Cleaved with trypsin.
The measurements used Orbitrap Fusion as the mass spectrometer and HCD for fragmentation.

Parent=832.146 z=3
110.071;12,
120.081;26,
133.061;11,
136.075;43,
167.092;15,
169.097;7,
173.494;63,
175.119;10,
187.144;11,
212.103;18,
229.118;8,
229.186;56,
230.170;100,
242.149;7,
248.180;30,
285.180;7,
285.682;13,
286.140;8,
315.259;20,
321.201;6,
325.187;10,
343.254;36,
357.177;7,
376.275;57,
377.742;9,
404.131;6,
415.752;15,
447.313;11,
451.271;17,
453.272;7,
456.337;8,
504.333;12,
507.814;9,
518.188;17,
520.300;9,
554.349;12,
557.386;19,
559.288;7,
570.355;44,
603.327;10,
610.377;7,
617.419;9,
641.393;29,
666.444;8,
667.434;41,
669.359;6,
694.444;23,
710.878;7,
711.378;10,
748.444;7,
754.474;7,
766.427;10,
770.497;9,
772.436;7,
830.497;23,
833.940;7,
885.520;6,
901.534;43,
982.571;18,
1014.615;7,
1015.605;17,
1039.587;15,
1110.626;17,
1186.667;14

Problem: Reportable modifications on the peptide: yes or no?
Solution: Yes. Reportable: a TMT 6/10/11-plex tag on the N-terminus, carbamidomethylation on H18 and a TMT 6/10/11-plex tag on K19.

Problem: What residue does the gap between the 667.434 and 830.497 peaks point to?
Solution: A residue mass of 163.063, that of tyrosine (Y), matches the observed gap of 163.063.

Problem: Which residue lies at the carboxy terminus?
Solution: It is lysine (K).

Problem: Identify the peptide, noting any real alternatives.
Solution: (+229.16)-IPNIYAIGDVVAGPMLAH(+57.02)K(+229.16) [fairly high, 90%]

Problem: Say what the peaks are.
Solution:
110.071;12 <imm(H)>,
120.081;26 <none>,
133.061;11 <none>,
136.075;43 <imm(Y)>,
167.092;15 <none>,
169.097;7 <none>,
173.494;63 <none>,
175.119;10 <none>,
187.144;11 <none>,
212.103;18 <internal-PN>,
229.118;8 <none>,
229.186;56 <none>,
230.170;100 <tag ion>,
242.149;7 <internal-AIG>,
248.180;30 <none>,
285.180;7 <none>,
285.682;13 <y2 2+>,
286.140;8 <internal-IGD>,
315.259;20 <a1>,
321.201;6 <y3 2+>,
325.187;10 <internal-PNI>,
343.254;36 <b1>,
357.177;7 <internal-AIGD>,
376.275;57 <y1>,
377.742;9 <y4 2+>,
404.131;6 <none>,
415.752;15 <none>,
447.313;11 <none>,
451.271;17 <none>,
453.272;7 <none>,
456.337;8 <none>,
504.333;12 <none>,
507.814;9 <none>,
518.188;17 <none>,
520.300;9 <y7 2+>,
554.349;12 <b3>,
557.386;19 <none>,
559.288;7 <internal-PNIYA>,
570.355;44 <y2>,
603.327;10 <none>,
610.377;7 <none>,
617.419;9 <none>,
641.393;29 <y3>,
666.444;8 <none>,
667.434;41 <b4>,
669.359;6 <none>,
694.444;23 <none>,
710.878;7 <none>,
711.378;10 <none>,
748.444;7 <none>,
754.474;7 <y4>,
766.427;10 <none>,
770.497;9 <none>,
772.436;7 <none>,
830.497;23 <b5>,
833.940;7 <none>,
885.520;6 <y5>,
901.534;43 <b6>,
982.571;18 <y6>,
1014.615;7 <b7>,
1015.605;17 <none>,
1039.587;15 <y7>,
1110.626;17 <y8>,
1186.667;14 <b9>

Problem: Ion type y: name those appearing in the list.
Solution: y1, y2, y3, y4, y5, y6, y7 and y8.

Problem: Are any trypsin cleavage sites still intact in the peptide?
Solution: None were missed.

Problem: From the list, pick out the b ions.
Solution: b1, b3, b4, b5, b6, b7 and b9.

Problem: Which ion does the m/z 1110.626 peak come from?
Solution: You are looking at y8 at m/z 1110.626, which corresponds to the last 8 residues (AGPMLAHK), charge 1+.